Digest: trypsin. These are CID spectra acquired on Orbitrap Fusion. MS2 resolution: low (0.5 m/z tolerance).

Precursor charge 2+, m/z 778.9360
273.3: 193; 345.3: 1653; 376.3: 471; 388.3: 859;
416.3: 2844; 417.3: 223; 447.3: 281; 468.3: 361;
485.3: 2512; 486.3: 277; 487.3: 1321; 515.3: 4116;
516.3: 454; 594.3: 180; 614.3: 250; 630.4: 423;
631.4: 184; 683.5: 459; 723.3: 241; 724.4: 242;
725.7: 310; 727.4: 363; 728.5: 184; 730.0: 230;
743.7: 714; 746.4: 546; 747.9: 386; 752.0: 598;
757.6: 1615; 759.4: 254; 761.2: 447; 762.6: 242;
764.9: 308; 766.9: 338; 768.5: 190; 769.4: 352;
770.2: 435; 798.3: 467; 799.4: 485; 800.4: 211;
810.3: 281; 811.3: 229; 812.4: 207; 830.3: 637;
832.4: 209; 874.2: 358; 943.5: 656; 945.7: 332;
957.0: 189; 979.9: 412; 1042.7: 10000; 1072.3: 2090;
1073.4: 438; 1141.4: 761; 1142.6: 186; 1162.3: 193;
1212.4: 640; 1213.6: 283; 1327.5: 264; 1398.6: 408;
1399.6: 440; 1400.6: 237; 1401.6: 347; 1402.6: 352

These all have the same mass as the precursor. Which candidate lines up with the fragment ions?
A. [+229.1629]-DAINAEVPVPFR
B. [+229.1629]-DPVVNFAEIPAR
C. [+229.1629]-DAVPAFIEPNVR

It's C: [+229.1629]-DAVPAFIEPNVR.

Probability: 99%
Peak annotations:
485.3  y4
614.3  y5
727.4  y6
945.7  y8
1042.7  y9
345.3  b1
416.3  b2
515.3  b3
683.5  b5
830.3  b6
943.5  b7
1072.3  b8
468.3  y4-NH3
594.3  b4-H2O
487.3  a3
388.3  y3 or a2
417.3  b2 M+1
486.3  y4 M+1
516.3  b3 M+1
728.5  y6 M+1
1073.4  b8 M+1